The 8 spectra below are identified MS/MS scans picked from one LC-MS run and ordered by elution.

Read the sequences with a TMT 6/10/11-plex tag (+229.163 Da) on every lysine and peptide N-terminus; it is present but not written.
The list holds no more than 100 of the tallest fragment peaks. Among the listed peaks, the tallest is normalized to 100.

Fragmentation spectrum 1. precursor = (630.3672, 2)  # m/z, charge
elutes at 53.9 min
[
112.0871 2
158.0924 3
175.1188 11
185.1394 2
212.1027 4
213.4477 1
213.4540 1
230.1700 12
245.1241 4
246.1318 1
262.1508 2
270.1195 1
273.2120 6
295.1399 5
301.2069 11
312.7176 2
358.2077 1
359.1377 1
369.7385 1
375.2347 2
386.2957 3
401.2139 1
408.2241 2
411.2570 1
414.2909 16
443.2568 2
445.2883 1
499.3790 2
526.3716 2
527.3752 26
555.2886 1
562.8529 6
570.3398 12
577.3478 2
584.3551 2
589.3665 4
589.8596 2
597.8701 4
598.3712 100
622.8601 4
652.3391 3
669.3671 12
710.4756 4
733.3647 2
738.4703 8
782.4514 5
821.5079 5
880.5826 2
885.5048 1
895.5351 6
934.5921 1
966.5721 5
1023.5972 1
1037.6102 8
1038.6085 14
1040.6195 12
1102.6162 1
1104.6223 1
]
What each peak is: 175.1188 y1 +R; 262.1508 y2 +S; 375.2347 y3 +I; 733.3647 y6 +PNM[Oxidation]; 301.2069 b1 +A; 414.2909 b2 +L; 527.3752 b3 +L; 738.4703 b5 +PN; 885.5048 b6 +M[Oxidation]; 158.0924 y1-NH3; 245.1241 y2-NH3; 358.2077 y3-NH3; 669.3671 y6-CH4SO; 782.4514 y7-CH4SO; 895.5351 y8-CH4SO; 821.5079 b6-CH4SO; 934.5921 b7-CH4SO; 273.2120 a1; 386.2957 a2; 499.3790 a3; 710.4756 a5; 598.3712 prec-CH4SO 2+; 359.1377 internal PNM[Oxidation]; 112.0871 imm(R-NH3); 230.1700 cleaved tag
Peptide: ALLPNM[Oxidation]ISR - 99%
Monoisotopic mass: 1258.7270 Da; Bond coverage: 7 of 8; Source protein: Dehydrogenase/reductase SDR family member 7C (DHRS7C, F7AS64); Residues the ladder does not order: P4-N5

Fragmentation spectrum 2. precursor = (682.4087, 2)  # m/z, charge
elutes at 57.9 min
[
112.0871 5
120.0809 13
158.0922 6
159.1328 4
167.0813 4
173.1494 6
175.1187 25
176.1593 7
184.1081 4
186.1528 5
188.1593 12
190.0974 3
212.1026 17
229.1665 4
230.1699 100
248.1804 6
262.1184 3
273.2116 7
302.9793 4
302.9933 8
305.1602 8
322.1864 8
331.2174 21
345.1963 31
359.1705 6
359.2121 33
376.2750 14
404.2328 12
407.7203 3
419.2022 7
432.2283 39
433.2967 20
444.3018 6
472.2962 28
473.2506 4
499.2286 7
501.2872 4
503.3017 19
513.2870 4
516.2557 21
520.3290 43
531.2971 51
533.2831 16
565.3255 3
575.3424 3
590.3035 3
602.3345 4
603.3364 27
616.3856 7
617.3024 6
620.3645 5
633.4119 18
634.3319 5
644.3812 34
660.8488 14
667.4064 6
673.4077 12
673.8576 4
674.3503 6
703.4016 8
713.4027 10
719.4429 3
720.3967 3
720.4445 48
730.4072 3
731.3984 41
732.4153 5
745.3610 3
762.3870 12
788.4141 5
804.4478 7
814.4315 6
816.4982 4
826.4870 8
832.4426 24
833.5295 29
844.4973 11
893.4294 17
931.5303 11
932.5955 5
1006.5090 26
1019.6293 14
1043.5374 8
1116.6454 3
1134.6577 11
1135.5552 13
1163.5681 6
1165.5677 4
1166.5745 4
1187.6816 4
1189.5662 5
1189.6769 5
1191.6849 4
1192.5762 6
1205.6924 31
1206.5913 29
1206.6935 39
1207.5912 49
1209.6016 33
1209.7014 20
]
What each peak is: 376.2750 y1 +K; 433.2967 y2 +G; 520.3290 y3 +S; 633.4119 y4 +L; 720.4445 y5 +S; 833.5295 y6 +I; 932.5955 y7 +V; 1019.6293 y8 +S; 345.1963 b1 +D; 432.2283 b2 +S; 531.2971 b3 +V; 644.3812 b4 +I; 844.4973 b6 +SL; 931.5303 b7 +S; 616.3856 y4-NH3; 816.4982 y6-NH3; 513.2870 b3-H2O; 713.4027 b5-H2O; 826.4870 b6-H2O; 404.2328 a2; 503.3017 a3; 673.4077 prec-H2O 2+; 230.1699 cleaved tag
Peptide: DSVISLSGK - 99%
Monoisotopic mass: 1362.8124 Da; Bond coverage: 8 of 8; Source protein: Superoxide dismutase [Cu-Zn] (SOD1, P00443); Residues the ladder does not order: none
Probable co-eluting peptide: ELMQTPNFR, charge 2, m/z 682.86; its peaks: 175.1187 y1; 322.1864 y2; 472.2962 b2; 533.2831 y4; 603.3364 b3; 634.3319 y5; 731.3984 b4; 762.3870 y6; 832.4426 b5; 893.4294 y7; 1006.5090 y8; 1043.5374 b7

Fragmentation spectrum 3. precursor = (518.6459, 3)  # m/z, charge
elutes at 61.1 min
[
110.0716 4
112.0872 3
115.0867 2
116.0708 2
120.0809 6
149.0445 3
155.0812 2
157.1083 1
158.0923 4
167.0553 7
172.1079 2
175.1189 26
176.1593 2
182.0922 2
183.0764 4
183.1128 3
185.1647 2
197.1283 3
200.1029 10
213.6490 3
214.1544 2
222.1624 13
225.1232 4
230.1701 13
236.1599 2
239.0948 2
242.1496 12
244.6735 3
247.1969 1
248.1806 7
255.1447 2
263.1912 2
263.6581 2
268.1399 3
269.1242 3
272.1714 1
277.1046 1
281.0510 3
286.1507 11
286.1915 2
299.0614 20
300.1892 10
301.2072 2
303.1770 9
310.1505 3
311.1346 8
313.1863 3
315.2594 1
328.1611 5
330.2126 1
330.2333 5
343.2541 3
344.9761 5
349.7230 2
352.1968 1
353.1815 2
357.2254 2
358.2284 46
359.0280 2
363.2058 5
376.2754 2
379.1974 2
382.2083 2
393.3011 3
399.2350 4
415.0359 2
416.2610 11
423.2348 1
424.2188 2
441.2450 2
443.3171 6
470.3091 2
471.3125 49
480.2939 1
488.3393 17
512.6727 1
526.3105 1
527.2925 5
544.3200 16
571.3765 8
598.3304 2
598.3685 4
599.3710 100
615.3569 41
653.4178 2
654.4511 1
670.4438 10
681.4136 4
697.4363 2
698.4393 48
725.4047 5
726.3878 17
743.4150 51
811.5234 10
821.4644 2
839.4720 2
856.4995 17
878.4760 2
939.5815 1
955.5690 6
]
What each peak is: 175.1189 y1 +R; 303.1770 y2 +Q; 416.2610 y3 +L; 544.3200 y4 +Q; 615.3569 y5 +A; 743.4150 y6 +Q; 856.4995 y7 +L; 955.5690 y8 +V; 358.2284 b1 +Q; 471.3125 b2 +I; 599.3710 b3 +Q; 698.4393 b4 +V; 811.5234 b5 +L; 939.5815 b6 +Q; 157.1083 y1-H2O; 158.0923 y1-NH3; 286.1507 y2-NH3; 399.2350 y3-NH3; 526.3105 y4-H2O; 527.2925 y4-NH3; 598.3304 y5-NH3; 726.3878 y6-NH3; 839.4720 y7-NH3; 681.4136 b4-NH3; 330.2333 a1; 443.3171 a2; 571.3765 a3; 670.4438 a4; 172.1079 internal QA-CO; 200.1029 internal QA; 214.1544 internal IQ-CO; 242.1496 internal IQ; 313.1863 internal LQA; 328.1611 internal QAQ; 441.2450 internal LQAQ; 112.0872 imm(R-NH3); 230.1701 cleaved tag
Peptide: QIQVLQAQLQR - 99%
Monoisotopic mass: 1552.9252 Da; Bond coverage: 10 of 10; Residues the ladder does not order: none

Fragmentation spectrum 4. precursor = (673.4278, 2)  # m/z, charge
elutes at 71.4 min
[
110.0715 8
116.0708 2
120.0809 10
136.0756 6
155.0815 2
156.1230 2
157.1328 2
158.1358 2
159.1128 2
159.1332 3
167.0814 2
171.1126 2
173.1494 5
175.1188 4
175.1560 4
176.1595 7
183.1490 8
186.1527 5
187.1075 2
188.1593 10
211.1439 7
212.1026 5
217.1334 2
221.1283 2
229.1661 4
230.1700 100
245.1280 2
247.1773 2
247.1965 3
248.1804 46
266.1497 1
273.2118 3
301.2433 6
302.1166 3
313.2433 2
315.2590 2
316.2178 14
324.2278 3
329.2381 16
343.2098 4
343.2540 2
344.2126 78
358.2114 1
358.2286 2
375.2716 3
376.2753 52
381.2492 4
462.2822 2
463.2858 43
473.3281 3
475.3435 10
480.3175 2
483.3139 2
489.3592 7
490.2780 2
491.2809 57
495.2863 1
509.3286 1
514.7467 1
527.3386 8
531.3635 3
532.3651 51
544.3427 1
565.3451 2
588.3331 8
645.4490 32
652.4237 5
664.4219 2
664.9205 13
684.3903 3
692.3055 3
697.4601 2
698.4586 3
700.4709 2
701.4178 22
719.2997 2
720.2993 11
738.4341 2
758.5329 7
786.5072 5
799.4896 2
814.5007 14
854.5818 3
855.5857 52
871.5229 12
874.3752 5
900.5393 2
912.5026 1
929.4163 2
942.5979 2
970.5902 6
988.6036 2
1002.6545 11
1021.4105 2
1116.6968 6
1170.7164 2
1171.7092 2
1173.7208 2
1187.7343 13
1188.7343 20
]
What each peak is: 376.2753 y1 +K; 475.3435 y2 +V; 532.3651 y3 +G; 645.4490 y4 +I; 758.5329 y5 +I; 855.5857 y6 +P; 1002.6545 y7 +F; 344.2126 b1 +N; 491.2809 b2 +F; 588.3331 b3 +P; 701.4178 b4 +I; 814.5007 b5 +I; 871.5229 b6 +G; 970.5902 b7 +V; 684.3903 b4-NH3; 316.2178 a1; 463.2858 a2; 786.5072 a5; 942.5979 a7; 664.4219 prec-H2O 2+; 664.9205 prec-NH3 2+; 171.1126 internal IG; 183.1490 internal PI-CO; 211.1439 internal PI; 217.1334 internal FP-CO; 245.1280 internal FP; 324.2278 internal PII; 358.2114 internal FPI; 381.2492 internal PIIG; 480.3175 internal PIIGV; 120.0809 imm(F); 230.1700 cleaved tag
Peptide: NFPIIGVK - 99%
Monoisotopic mass: 1344.8535 Da; Bond coverage: 7 of 7; Source protein: Calpain-3 (CAPN3, A0A5F5Q268); Residues the ladder does not order: none

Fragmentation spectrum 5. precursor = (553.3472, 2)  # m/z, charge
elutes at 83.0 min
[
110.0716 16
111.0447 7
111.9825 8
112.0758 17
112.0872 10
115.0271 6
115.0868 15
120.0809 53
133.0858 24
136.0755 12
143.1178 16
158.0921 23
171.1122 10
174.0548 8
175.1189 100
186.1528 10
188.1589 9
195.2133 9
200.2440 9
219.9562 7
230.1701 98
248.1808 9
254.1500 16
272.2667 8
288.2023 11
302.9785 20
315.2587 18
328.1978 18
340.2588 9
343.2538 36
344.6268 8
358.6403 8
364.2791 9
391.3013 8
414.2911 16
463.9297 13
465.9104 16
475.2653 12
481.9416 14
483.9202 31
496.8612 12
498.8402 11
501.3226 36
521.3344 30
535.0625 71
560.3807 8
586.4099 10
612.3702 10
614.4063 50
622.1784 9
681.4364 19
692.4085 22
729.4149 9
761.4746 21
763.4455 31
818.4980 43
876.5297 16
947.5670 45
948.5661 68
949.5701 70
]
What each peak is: 175.1189 y1 +R; 288.2023 y2 +I; 692.4085 y6; 763.4455 y7 +A; 343.2538 b1 +L; 414.2911 b2 +A; 501.3226 b3 +S; 614.4063 b4 +L; 761.4746 b5 +F; 818.4980 b6 +G; 158.0921 y1-NH3; 328.1978 y3-NH3; 475.2653 y4-NH3; 315.2587 a1; 586.4099 a4; 112.0872 imm(R-NH3); 120.0809 imm(F); 230.1701 cleaved tag
Peptide: LASLFGIR - 99%
Monoisotopic mass: 1104.6858 Da; Bond coverage: 7 of 7; Source protein: Coagulation factor V (F5, F7DZ01); Residues the ladder does not order: none

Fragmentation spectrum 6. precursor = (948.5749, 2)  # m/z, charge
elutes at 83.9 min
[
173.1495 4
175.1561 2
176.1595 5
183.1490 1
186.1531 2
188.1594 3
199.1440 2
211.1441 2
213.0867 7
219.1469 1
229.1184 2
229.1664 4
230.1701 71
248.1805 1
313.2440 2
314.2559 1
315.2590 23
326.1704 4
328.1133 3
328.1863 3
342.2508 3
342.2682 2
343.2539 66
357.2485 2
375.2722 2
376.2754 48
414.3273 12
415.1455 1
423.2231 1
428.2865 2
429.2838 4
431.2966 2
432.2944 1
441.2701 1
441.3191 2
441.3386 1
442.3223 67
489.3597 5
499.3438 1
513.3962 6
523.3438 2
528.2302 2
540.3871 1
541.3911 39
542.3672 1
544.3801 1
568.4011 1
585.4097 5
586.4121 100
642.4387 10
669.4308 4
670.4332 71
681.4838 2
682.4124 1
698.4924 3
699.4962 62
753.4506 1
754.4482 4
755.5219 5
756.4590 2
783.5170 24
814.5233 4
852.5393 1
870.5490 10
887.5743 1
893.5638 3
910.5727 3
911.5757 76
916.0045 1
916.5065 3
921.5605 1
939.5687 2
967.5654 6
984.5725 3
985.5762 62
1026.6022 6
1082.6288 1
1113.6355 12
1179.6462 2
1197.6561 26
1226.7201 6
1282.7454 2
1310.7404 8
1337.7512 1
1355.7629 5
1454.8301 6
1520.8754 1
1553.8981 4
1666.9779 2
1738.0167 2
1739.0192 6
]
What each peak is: 376.2754 y1 +K; 489.3597 y2 +L; 586.4121 y3 +P; 699.4962 y4 +L; 814.5233 y5 +D; 911.5757 y6 +P; 1026.6022 y7 +D; 1113.6355 y8 +S; 1226.7201 y9 +I; 1355.7629 y10 +E; 1454.8301 y11 +V; 1553.8981 y12 +V; 343.2539 b1 +L; 442.3223 b2 +V; 541.3911 b3 +V; 670.4332 b4 +E; 783.5170 b5 +I; 870.5490 b6 +S; 985.5762 b7 +D; 1082.6288 b8 +P; 1197.6561 b9 +D; 1310.7404 b10 +L; 1520.8754 b12 +PL; 568.4011 y3-H2O; 681.4838 y4-H2O; 893.5638 y6-H2O; 1337.7512 y10-H2O; 852.5393 b6-H2O; 967.5654 b7-H2O; 1179.6462 b9-H2O; 315.2590 a1; 414.3273 a2; 513.3962 a3; 642.4387 a4; 755.5219 a5; 1282.7454 a10; 939.5687 prec-H2O 2+; 183.1490 internal LP-CO; 199.1440 internal VV; 211.1441 internal LP; 213.0867 internal DP; 229.1184 internal VE; 326.1704 internal PDL; 328.1133 internal DPD; 328.1863 internal VVE; 415.1455 internal SDPD; 423.2231 internal PDLP; 441.2701 internal VVEI; 230.1701 cleaved tag
Peptide: LVVEISDPDLPLK - 99%
Monoisotopic mass: 1895.1385 Da; Bond coverage: 12 of 12; Source protein: Myosin-binding protein C, fast-type (MYBPC2, A0A3Q2KR66); Residues the ladder does not order: none

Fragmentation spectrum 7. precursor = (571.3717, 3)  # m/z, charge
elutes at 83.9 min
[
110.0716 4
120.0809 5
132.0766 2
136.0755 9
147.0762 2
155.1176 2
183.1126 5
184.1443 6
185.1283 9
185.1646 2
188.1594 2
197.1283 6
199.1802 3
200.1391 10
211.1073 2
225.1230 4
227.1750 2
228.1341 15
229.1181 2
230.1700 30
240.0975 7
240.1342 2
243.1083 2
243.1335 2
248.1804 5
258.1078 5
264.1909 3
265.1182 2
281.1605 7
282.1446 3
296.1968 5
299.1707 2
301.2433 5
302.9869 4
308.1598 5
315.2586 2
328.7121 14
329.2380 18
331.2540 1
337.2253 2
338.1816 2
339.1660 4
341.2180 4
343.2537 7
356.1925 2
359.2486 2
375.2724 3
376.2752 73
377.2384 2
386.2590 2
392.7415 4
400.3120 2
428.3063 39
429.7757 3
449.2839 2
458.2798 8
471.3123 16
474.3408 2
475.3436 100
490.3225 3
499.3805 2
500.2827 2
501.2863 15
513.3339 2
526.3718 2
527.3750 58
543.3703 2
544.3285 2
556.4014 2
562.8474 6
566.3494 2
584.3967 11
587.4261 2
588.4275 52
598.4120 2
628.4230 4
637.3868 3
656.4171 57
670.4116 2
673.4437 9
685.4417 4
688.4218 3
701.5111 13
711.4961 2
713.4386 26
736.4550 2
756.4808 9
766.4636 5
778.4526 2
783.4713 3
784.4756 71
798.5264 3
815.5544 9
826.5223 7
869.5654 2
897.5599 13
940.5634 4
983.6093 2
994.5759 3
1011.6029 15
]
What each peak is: 376.2752 y1 +K; 475.3436 y2 +V; 588.4275 y3 +L; 701.5111 y4 +L; 815.5544 y5 +N; 329.2380 b1 +V; 428.3063 b2 +V; 527.3750 b3 +V; 656.4171 b4 +E; 784.4756 b5 +Q; 897.5599 b6 +L; 1011.6029 b7 +N; 359.2486 y1-NH3; 798.5264 y5-NH3; 766.4636 b5-H2O; 994.5759 b7-NH3; 301.2433 a1; 400.3120 a2; 499.3805 a3; 628.4230 a4; 756.4808 a5; 869.5654 a6; 983.6093 a7; 199.1802 internal LL-CO; 200.1391 internal LN-CO; 211.1073 internal VE-H2O; 227.1750 internal LL; 228.1341 internal LN; 229.1181 internal VE; 240.0975 internal EQ-H2O; 258.1078 internal EQ; 341.2180 internal LNL; 356.1925 internal QLN; 230.1700 cleaved tag
Peptide: VVVEQLNLLVK - 99%
Monoisotopic mass: 1711.1013 Da; Bond coverage: 10 of 10; Residues the ladder does not order: none

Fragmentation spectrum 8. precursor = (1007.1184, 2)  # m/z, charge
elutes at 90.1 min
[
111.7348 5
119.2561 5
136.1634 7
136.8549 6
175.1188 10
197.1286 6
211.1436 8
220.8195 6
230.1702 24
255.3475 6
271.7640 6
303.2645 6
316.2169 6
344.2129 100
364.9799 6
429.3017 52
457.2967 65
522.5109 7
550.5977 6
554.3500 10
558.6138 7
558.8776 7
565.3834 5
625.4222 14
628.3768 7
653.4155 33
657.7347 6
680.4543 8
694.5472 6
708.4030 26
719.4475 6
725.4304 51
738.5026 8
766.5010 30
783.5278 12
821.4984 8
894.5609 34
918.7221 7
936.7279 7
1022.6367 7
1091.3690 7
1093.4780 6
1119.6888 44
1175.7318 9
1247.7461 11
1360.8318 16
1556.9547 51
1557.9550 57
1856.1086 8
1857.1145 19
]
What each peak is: 175.1188 y1 +R; 628.3768 y6; 725.4304 y7 +P; 1022.6367 y10 +LAL; 1119.6888 y11 +P; 1247.7461 y12 +Q; 1360.8318 y13 +L; 1556.9547 y15 +PV; 344.2129 b1 +N; 457.2967 b2 +L; 554.3500 b3 +P; 653.4155 b4 +V; 766.5010 b5 +L; 894.5609 b6 +Q; 1175.7318 b9 +PLA; 708.4030 y7-NH3; 316.2169 a1; 429.3017 a2; 625.4222 a4; 738.5026 a5; 197.1286 internal PV; 211.1436 internal LP; 230.1702 cleaved tag; 1557.9550 y15 iso1
Peptide: NLPVLQPLALPPGLSVR - 99%
Monoisotopic mass: 2012.2349 Da; Bond coverage: 11 of 16; Source protein: Phosphoribosylformylglycinamidine synthase (PFAS, F7DW21); Residues the ladder does not order: L8-A9, P12-V16

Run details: Source species: Equus caballus. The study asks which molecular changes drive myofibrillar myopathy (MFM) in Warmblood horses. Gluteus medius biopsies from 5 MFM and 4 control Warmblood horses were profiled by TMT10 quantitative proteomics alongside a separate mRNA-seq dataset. Sample conditions: strain: Warmblood; material: gluteus medius muscle; mixed groups: myofibrillar myopathy and control horses in one TMT10 set; extract: RIPA buffer protein extract, tryptic peptides. Peptides were produced with trypsin as the protease. The instrument used was Q Exactive HF.